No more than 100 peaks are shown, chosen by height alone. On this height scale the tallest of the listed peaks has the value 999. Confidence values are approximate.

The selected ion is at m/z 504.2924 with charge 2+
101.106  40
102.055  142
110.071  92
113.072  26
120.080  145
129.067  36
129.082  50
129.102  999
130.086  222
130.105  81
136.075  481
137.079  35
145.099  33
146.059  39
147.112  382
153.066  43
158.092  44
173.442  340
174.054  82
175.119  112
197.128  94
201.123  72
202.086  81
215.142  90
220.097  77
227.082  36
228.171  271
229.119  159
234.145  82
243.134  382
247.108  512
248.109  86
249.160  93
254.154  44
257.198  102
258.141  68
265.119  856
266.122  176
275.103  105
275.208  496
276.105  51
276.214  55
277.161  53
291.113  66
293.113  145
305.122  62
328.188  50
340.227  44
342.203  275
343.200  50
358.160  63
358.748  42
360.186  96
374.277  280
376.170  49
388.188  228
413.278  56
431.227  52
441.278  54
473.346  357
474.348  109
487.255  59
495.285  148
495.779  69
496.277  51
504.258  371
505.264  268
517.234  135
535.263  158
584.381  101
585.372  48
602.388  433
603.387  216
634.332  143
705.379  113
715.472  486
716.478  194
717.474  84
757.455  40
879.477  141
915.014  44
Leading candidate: EYLEVVKK (0.99)
Modified residues: none
Chemical formula: C47H78N10O14
Monoisotopic mass: 1006.5699 Da
Precursor mass error: +0.3 ppm
Explained intensity: 68%
Species: Fusobacterium nucleatum
Neutral mass: 1006.570 Da
Fragment matches: 147.112 y1 +K, 275.208 y2 +K, 374.277 y3 +V, 473.346 y4 +V, 602.388 y5 +E, 715.472 y6 +L, 293.113 b2 +EY, 129.102 y1-H2O, 130.086 y1-NH3, 257.198 y2-H2O, 584.381 y5-H2O, 275.103 b2-H2O, 388.188 b3-H2O, 517.234 b4-H2O, 102.055 a1, 265.119 a2, 495.285 prec-H2O++, 495.779 prec-NH3++, 201.123 int. EV-CO, 215.142 int. LE-CO, 228.171 int. VK, 229.119 int. EV, 243.134 int. LE, 328.188 int. EVV, 342.203 int. LEV, 505.264 int. YLEV, 101.106 immonium K, 136.075 immonium Y, 130.105 y1-H2O iso1, 137.079 immonium Y iso1, 266.122 a2 iso1, 276.214 y2 iso1, 474.348 y4 iso1, 496.277 prec-NH3++ iso1, 603.387 y5 iso1, 716.478 y6 iso1

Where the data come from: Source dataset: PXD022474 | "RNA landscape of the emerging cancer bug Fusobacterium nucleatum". The sample derives from Fusobacterium nucleatum subsp. nucleatum ATCC 23726. Recorded for this sample: strain: ATCC 23726. Digestion protease: trypsin. Instrument and fragmentation method: Orbitrap Fusion, HCD.